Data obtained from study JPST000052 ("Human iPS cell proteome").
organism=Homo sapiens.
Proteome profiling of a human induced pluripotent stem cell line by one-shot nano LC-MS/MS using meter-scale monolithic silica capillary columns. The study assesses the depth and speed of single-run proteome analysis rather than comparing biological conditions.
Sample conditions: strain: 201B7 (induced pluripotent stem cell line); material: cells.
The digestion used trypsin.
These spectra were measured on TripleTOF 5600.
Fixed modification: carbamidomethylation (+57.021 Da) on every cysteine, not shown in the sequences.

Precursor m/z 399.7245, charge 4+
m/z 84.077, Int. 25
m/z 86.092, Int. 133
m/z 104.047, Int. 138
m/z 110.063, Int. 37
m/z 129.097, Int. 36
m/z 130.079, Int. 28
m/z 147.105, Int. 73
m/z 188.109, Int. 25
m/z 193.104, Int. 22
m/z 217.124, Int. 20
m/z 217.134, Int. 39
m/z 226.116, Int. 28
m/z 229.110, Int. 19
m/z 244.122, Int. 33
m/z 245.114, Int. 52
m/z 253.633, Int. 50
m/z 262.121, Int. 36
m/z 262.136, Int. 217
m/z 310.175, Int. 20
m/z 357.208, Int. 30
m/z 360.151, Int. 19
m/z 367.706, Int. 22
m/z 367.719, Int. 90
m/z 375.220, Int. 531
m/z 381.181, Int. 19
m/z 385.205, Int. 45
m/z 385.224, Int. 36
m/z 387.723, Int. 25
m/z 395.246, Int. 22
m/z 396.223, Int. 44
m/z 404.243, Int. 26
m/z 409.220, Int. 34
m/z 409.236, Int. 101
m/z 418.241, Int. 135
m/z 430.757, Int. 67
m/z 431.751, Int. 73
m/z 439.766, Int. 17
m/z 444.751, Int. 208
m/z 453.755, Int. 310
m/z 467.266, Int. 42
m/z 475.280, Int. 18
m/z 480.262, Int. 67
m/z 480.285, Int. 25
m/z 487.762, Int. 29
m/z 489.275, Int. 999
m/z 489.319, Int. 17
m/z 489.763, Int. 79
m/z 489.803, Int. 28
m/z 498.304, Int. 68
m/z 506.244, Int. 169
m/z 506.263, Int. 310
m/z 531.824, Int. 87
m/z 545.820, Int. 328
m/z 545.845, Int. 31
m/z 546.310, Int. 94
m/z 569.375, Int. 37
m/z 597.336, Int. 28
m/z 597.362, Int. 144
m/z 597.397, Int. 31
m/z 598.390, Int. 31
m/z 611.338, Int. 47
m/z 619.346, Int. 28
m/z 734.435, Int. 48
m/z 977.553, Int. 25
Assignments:
262.136 → y2+ +DK
375.220 → y3+ +L
506.263 → y4+ +M
253.633 → y4++
619.346 → y5+ +L
310.175 → y5++
385.224 → b3+ +RLD
498.304 → b4+ +L
597.362 → b5+ +V
734.435 → b6+ +H
367.719 → b6++
418.241 → b7++ +T
453.755 → b8++ +A
977.553 → b9+ +A
489.275 → b9++
545.820 → b10++ +L
611.338 → b11++ +M
245.114 → y2-NH3+
357.208 → y3-H2O+
597.336 → y11-H2O++
480.285 → b4-H2O+
409.236 → b7-H2O++
444.751 → b8-H2O++
569.375 → a5+
409.220 → int(VHTA)
Call: RLDLVHTAALMLDK [confident]
Modified residues: none; Molecular formula: C70H122N20O20S; Protein match: U5 small nuclear ribonucleoprotein 200 kDa helicase (SNRNP200, O75643); Position in protein: 953-966